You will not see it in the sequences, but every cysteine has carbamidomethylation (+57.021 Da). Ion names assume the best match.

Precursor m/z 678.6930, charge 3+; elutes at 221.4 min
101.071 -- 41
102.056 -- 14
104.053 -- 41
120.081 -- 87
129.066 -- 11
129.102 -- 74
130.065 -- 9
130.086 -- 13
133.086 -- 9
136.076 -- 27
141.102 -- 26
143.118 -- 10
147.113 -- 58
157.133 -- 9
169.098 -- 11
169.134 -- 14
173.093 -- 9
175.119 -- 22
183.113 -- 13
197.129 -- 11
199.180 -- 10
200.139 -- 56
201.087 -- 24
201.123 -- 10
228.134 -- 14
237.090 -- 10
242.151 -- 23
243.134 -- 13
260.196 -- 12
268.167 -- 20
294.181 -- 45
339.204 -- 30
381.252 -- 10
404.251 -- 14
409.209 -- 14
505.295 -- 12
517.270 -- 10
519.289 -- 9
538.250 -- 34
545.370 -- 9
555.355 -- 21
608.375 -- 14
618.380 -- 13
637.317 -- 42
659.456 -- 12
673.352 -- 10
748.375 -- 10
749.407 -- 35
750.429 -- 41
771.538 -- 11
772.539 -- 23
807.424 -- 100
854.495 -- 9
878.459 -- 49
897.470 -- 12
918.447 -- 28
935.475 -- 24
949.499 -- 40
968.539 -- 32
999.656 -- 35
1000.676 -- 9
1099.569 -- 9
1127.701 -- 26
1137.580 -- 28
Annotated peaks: 147.113: y1 +K | 260.196: y2 +L | 404.251: y4 +SG | 505.295: y5 +T | 618.380: y6 +L | 878.459: y8 +EM | 949.499: y9 +A | 1137.580: y11 +ST | 169.098: b2 +AP | 268.167: b3 +V | 339.204: b4 +A | 608.375: b7 +IGV | 897.470: b10 +AAM(ox) | 129.102: y1-H2O | 130.086: y1-NH3 | 517.270: y10-NH3^2 | 141.102: a2 | 228.134: int GVA | 242.151: int AIG | 381.252: int PVAI | 102.056: Imm-E | 104.053: Imm-M
Putative peptide: APVAIGVAAM(ox)STAEMLTSGLK (high, 99%)
Chemical formula: C87H152N22O29S2 | Theoretical neutral mass: 2033.0537 Da | Mass error: +1.7 ppm | Explained intensity: 35% | From protein: Eukaryotic translation initiation factor 2D (EIF2D, P41214) | Location: 142-162 | Precursor neutral mass: 2033.057 Da

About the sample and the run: Derived from Homo sapiens. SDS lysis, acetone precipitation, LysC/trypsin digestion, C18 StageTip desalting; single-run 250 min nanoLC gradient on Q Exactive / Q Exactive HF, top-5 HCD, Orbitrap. Experimental condition: material: cell line; strain: OVCA433. The protein sample was treated with trypsin for digestion. Fragmented using HCD.